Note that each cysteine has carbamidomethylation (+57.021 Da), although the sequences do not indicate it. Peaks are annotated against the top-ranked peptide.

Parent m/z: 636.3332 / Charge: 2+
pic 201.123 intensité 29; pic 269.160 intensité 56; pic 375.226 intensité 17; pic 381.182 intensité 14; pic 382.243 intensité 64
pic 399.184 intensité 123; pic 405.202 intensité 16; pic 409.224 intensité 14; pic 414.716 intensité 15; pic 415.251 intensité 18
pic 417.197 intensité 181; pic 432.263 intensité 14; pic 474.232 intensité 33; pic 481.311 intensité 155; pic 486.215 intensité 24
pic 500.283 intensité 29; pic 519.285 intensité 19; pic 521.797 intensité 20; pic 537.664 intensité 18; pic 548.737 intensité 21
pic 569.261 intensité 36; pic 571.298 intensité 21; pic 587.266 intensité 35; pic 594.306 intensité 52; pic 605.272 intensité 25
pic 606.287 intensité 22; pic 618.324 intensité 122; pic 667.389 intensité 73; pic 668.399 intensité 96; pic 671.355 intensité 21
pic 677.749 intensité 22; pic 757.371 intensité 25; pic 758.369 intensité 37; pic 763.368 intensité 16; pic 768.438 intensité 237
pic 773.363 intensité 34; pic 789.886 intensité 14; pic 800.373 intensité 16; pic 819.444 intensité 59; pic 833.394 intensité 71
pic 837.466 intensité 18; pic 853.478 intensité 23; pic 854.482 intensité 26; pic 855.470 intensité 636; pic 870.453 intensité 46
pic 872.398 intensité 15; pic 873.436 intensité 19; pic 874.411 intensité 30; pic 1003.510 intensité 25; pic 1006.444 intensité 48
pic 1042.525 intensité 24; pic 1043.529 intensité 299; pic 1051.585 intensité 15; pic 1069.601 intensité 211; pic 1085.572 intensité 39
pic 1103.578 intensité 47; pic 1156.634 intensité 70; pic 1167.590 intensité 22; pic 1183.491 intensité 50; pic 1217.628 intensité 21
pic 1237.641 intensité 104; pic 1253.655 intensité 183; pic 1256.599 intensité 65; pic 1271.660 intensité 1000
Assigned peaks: 269.160 -> y2 +LH | 382.243 -> y3 +I | 481.311 -> y4 +V | 667.389 -> y5 +W | 768.438 -> y6 +T | 855.470 -> y7 +S | 1069.601 -> y8 +K[hydroxyisobutyryl] | 1156.634 -> y9 +S | 417.197 -> b3 +DSK[hydroxyisobutyryl] | 605.272 -> b5 +ST | 1003.510 -> b8 +WVI | 837.466 -> y7-H2O | 1051.585 -> y8-H2O | 399.184 -> b3-H2O | 486.215 -> b4-H2O | 587.266 -> b5-H2O | 1271.660 -> prec | 474.232 -> internal STWV | 500.283 -> internal TWVI
First choice: DSK[hydroxyisobutyryl]STWVILH (0.90)
Modifications: hydroxyisobutyrylation on K3 | Calculated monoisotopic mass: 1270.6558 Da | Precursor mass error: -3.1 ppm | Explained intensity: 61% | Cleavages seen: 8 of 9 | Protein: Cytochrome b5 (Cyb5a, P56395) | Location: 22-31 | Protein's organism: Mus musculus | Precursor neutral mass: 1270.652 Da | Peptide ends: one end was not made by the enzyme | Order not shown by the fragments: L9-H10

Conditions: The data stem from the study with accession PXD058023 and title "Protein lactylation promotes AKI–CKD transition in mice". Sample origin: Mus musculus. Digestion was done with trypsin. What were the spectra measured on? timsTOF Pro. Processing: isotope clusters collapsed and converted to charge 1; other peaks left as measured.